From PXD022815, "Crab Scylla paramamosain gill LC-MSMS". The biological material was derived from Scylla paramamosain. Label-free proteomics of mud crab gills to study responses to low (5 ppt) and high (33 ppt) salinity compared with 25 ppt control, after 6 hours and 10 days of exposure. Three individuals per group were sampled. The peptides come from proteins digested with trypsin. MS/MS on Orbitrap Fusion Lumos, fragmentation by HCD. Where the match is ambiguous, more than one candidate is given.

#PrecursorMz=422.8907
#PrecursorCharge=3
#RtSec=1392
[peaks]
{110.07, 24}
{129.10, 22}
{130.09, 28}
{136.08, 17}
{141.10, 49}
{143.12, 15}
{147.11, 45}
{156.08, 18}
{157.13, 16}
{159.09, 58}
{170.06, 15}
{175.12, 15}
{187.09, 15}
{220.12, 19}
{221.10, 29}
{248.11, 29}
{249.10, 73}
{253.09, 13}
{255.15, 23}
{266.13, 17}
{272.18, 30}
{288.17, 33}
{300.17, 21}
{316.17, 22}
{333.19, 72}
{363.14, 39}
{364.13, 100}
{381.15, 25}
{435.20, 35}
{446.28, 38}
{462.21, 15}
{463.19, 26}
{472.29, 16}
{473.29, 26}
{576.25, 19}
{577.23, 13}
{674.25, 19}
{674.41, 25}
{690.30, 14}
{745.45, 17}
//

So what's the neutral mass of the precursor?
1265.650 Da = 3 × (m/z − 1.00728).

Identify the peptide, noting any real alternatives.
- QHDVNNILWK, 0.99

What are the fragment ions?
110.07: imm(H); 129.10: y1-H2O; 130.09: y1-NH3; 147.11: y1; 159.09: imm(W); 248.11: b2-H2O; 249.10: b2-NH3; 253.09: HD internal; 266.13: b2; 272.18: LW-CO internal; 300.17: LW internal; 316.17: y2-NH3; 333.19: y2; 363.14: b3-H2O; 364.13: b3-NH3; 381.15: b3; 446.28: y3; 462.21: b4-H2O; 463.19: b4-NH3; 576.25: b5-H2O; 577.23: b5-NH3; 690.30: b6-H2O